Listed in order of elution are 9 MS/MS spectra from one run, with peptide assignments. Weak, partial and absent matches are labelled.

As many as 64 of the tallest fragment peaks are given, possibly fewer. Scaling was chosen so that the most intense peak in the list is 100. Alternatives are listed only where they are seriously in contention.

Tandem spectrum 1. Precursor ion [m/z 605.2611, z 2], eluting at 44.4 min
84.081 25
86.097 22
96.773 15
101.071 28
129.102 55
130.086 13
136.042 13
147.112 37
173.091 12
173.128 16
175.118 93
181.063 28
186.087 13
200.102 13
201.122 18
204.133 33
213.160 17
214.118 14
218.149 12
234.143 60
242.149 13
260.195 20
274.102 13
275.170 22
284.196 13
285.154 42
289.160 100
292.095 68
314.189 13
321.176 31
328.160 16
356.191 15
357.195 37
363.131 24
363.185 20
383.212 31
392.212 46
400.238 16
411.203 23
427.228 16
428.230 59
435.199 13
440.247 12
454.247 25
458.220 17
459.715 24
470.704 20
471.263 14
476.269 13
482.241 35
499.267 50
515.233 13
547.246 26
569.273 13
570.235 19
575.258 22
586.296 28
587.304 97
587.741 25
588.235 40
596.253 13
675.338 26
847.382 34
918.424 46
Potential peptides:
* M[Dioxidation]QAGDKGEADR - highly likely
Precursor error: -1.3 ppm
Neutral mass: 1208.508 Da
Stretches of unproven order: M1-Q2, G4-D5, G7-D10
Matched peaks:
175.118 → y1
547.246 → y5
675.338 → y6
847.382 → y8
918.424 → y9
459.715 → y9(2+)
292.095 → b2
363.131 → b3
515.233 → y10-NH3(2+)
136.042 → a1
596.253 → prec-H2O(2+)
84.081 → K-NH3 immonium
101.071 → Q immonium

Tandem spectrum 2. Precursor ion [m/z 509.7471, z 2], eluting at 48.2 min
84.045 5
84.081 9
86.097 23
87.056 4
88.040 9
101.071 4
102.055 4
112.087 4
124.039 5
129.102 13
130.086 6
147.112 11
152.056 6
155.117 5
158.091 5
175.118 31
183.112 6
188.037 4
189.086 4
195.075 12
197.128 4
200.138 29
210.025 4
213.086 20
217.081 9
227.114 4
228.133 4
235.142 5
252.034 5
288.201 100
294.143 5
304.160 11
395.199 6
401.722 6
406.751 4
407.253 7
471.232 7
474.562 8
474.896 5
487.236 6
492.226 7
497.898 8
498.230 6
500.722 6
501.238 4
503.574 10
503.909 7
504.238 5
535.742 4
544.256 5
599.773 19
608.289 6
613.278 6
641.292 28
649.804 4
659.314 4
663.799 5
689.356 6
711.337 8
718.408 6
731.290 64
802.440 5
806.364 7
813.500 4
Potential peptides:
* SRDQEDIR - less likely
Neutral mass: 1017.480 Da
Matched peaks:
175.118 → y1
288.201 → y2
487.236 → b4
731.290 → b6
158.091 → y1-NH3
227.114 → b2-NH3
501.238 → prec-NH3(2+)
84.045 → E-H2O immonium
86.097 → L/I immonium
88.040 → D immonium
101.071 → Q immonium
102.055 → E immonium
112.087 → R-NH3 immonium

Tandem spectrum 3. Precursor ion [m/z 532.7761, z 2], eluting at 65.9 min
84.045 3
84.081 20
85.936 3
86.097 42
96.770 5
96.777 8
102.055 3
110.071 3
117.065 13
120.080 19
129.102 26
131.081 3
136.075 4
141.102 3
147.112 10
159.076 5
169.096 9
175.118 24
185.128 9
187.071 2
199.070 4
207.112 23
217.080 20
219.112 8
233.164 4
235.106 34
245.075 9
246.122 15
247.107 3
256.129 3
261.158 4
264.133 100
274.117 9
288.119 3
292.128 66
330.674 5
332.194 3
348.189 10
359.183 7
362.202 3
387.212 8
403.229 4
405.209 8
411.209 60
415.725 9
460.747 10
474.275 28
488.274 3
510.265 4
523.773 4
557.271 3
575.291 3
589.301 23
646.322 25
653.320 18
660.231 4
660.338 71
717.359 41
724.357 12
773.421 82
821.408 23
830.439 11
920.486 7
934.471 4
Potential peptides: none found
Neutral mass: 1063.538 Da

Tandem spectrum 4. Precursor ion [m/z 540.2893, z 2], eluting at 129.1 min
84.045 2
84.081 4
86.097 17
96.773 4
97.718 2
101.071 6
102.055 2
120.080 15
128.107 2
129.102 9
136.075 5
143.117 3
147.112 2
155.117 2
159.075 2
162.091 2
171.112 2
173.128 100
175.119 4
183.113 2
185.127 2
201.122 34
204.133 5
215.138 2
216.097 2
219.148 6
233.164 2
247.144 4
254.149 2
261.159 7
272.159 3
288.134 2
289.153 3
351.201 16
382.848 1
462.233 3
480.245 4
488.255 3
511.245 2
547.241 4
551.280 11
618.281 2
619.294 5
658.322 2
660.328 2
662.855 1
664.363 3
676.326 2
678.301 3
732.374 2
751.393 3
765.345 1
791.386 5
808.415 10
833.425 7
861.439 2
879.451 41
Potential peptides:
* TVAGSIAEFK[Carbamidomethyl] - about even
* TVAGSIAE[Carbamidomethyl]FK - less likely
Same sequence; the site is what is uncertain.
Neutral mass: 1078.564 Da
Matched peaks (first sequence):
204.133 → y1
351.201 → y2
480.245 → y3
551.280 → y4
664.363 → y5
751.393 → y6
808.415 → y7
879.451 → y8
201.122 → b2
272.159 → b3
462.233 → y3-H2O
791.386 → y7-NH3
861.439 → y8-H2O
183.113 → b2-H2O
254.149 → b3-H2O
173.128 → a2
143.117 → internal VA-CO
171.112 → internal VA
185.127 → internal IA
216.097 → internal AGS
84.045 → E-H2O immonium
86.097 → L/I immonium
102.055 → E immonium
120.080 → F immonium

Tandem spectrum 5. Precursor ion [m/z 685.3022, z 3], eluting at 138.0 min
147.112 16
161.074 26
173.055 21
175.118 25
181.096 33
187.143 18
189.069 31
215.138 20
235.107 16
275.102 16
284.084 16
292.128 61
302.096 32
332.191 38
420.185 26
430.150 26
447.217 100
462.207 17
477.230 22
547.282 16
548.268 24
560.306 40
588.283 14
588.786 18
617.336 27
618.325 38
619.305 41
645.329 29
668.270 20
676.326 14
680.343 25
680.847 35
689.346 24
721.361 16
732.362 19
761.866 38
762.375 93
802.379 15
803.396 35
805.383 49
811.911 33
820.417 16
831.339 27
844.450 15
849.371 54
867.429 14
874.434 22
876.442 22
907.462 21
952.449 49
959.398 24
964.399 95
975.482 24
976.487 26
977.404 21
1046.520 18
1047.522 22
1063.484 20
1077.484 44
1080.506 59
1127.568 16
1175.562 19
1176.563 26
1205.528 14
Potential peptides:
* GMAGTGGPGYQIDC[Carbamidomethyl]EIN[Deamidated]GQK - almost certain
Precursor error: -1.6 ppm
Neutral mass: 2052.885 Da
Stretches of unproven order: G1-M2, A3-Q11, G18-Q19
Matched peaks:
147.112 → y1
332.191 → y3
447.217 → y4
560.306 → y5
689.346 → y6
964.399 → y8
1077.484 → y9
189.069 → b2
977.404 → b11
1205.528 → b13
831.339 → b10-H2O
959.398 → b11-H2O
161.074 → a2

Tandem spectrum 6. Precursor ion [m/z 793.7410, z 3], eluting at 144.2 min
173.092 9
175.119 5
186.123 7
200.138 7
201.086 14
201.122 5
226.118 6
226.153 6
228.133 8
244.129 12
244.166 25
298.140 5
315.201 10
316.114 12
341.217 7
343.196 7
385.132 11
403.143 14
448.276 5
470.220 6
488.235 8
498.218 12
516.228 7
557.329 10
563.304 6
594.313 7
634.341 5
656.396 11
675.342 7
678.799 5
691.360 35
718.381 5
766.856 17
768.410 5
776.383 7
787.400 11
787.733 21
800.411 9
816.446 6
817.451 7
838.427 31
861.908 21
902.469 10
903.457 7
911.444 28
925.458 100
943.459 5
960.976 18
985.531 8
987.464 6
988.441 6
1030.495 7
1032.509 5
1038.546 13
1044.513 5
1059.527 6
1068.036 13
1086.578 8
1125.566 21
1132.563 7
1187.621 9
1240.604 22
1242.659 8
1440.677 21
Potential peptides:
* KDTLVVGDDTFTTK[Carboxymethyl]NLEEAPK - less likely
Neutral mass: 2378.201 Da
Matched peaks:
244.166 → y2
315.201 → y3
800.411 → y7
776.383 → y13(2+)
244.129 → b2
173.092 → b3(2+)
557.329 → b5
656.396 → b6
943.459 → b9
1044.513 → b10
226.153 → y2-H2O
226.118 → b2-H2O
925.458 → b9-H2O
1059.527 → b19-H2O(2+)
787.733 → prec-H2O(3+)
298.140 → internal EAP

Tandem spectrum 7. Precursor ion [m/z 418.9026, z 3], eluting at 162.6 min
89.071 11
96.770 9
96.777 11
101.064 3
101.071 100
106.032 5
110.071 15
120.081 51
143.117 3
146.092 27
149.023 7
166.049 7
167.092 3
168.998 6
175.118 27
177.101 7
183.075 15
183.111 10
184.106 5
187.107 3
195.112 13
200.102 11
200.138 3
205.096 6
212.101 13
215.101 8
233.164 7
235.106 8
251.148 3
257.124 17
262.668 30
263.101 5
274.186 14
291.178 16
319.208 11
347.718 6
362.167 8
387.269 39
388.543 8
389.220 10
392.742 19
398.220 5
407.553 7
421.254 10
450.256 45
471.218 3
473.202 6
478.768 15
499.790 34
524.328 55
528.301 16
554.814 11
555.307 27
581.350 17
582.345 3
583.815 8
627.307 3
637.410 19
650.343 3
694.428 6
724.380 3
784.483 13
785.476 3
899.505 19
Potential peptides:
* [Carbamidomethyl]-AQVDFIHLVR - more likely than not
Neutral mass: 1253.686 Da
Matched peaks:
175.118 → y1
274.186 → y2
387.269 → y3
524.328 → y4
262.668 → y4(2+)
637.410 → y5
319.208 → y5(2+)
784.483 → y6
392.742 → y6(2+)
899.505 → y7
450.256 → y7(2+)
499.790 → y8(2+)
257.124 → b2
471.218 → b4
554.814 → y9-H2O(2+)
555.307 → y9-NH3(2+)
101.071 → a1
187.107 → internal VD-CO
215.101 → internal VD
235.106 → internal DF-CO
251.148 → internal IH
263.101 → internal DF
362.167 → internal VDF
110.071 → H immonium
120.081 → F immonium

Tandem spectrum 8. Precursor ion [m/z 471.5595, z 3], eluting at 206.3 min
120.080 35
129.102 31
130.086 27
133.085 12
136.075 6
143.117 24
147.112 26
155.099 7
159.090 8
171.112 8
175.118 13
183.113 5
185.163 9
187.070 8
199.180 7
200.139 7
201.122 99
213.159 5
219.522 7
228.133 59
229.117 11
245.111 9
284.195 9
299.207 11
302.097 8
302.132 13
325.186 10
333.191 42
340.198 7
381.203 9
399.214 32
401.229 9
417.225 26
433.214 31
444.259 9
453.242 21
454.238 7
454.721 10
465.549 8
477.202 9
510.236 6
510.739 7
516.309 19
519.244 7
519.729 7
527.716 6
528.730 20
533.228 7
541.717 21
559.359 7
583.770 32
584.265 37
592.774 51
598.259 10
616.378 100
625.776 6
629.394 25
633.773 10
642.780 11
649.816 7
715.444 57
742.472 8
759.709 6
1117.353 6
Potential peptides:
* DLFELPAEELAK plus a calcium ion in place of two protons (+37.947 Da), site not determined - about even
Neutral mass: 1411.657 Da
Matched peaks:
147.112 → y1
454.721 → y8(2+)
519.244 → y9(2+)
592.774 → y10(2+)
433.214 → y11(3+)
229.117 → b2
129.102 → y1-H2O
130.086 → y1-NH3
200.139 → y2-H2O
510.236 → y9-H2O(2+)
583.770 → y10-H2O(2+)
584.265 → y10-NH3(2+)
201.122 → a2
465.549 → prec-H2O(3+)
120.080 → F immonium
510.739 → y9-H2O(2+) isotope

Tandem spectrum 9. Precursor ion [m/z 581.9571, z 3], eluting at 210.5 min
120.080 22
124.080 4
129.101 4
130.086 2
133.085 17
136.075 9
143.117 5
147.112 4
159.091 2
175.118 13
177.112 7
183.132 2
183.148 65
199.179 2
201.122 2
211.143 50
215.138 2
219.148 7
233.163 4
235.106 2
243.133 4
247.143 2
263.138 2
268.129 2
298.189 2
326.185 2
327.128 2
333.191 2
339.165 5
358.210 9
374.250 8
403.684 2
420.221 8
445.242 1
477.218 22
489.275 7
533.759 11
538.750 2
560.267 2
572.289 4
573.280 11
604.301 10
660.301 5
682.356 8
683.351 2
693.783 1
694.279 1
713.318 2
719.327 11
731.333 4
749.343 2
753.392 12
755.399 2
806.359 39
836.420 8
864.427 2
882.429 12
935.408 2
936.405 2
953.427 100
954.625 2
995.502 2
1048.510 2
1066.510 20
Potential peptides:
* FVN[Deamidated]GTASALEAVYSWK - highly likely
Precursor error: -1.2 ppm
Neutral mass: 1742.849 Da
Stretches of unproven order: F1-V2, N3-A8, V12-Y13
Matched peaks:
147.112 → y1
333.191 → y2
420.221 → y3
682.356 → y5
753.392 → y6
882.429 → y7
995.502 → y8
247.143 → b2
749.343 → b8
129.101 → y1-H2O
130.086 → y1-NH3
864.427 → y7-H2O
604.301 → y11-NH3(2+)
660.301 → b7-H2O
731.333 → b8-H2O
219.148 → a2
120.080 → F immonium
136.075 → Y immonium
159.091 → W immonium

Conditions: Conditions of this sample: organism: Synechococcus; treatment: cyanophage infection. Peptides were generated by digestion with trypsin. Instrument: Q Exactive (fragmentation by HCD).